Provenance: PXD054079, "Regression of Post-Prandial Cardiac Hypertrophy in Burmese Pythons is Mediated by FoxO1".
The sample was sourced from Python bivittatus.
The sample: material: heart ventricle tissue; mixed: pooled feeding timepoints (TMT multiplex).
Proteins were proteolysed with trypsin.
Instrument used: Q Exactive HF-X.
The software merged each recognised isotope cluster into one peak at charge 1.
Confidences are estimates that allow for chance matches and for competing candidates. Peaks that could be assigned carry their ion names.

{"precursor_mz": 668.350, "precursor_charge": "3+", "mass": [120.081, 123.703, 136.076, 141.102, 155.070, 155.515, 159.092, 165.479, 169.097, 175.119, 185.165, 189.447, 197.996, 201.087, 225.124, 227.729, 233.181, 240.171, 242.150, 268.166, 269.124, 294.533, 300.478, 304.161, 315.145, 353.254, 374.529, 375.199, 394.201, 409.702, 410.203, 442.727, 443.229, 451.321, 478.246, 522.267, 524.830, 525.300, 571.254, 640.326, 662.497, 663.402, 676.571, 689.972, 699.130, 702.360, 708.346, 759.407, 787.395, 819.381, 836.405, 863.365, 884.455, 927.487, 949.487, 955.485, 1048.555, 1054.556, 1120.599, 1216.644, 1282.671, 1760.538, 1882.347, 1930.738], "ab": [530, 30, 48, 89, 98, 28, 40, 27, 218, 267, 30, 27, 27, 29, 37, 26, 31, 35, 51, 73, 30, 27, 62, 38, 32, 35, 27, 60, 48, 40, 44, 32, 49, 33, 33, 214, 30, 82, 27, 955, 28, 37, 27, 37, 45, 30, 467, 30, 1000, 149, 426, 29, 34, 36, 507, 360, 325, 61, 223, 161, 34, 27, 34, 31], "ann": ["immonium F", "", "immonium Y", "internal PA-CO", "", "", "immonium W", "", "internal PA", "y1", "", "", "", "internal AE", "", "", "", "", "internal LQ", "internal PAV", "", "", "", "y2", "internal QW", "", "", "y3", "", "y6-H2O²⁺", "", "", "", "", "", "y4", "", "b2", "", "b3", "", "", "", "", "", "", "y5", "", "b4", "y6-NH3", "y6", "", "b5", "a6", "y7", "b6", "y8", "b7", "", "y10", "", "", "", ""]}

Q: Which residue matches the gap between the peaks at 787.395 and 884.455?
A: Peak-to-peak difference 97.060; matches proline (P), residue mass 97.053.

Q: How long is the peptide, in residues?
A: Number of residues: 14.

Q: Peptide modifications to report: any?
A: Yes, the peptide has a TMTpro tag on the N-terminus.

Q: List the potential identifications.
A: [TMTpro]-GYDFPAVLQWFAER - almost certain

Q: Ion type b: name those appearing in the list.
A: b2, b3, b4, b5, b6 and b7.

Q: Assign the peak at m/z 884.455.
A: m/z 884.455 is identified as b5, representing the first 5 residues (GYDFP), charge 1+.

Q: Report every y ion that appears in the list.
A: y1, y2, y3, y4, y5, y6, y7, y8 and y10.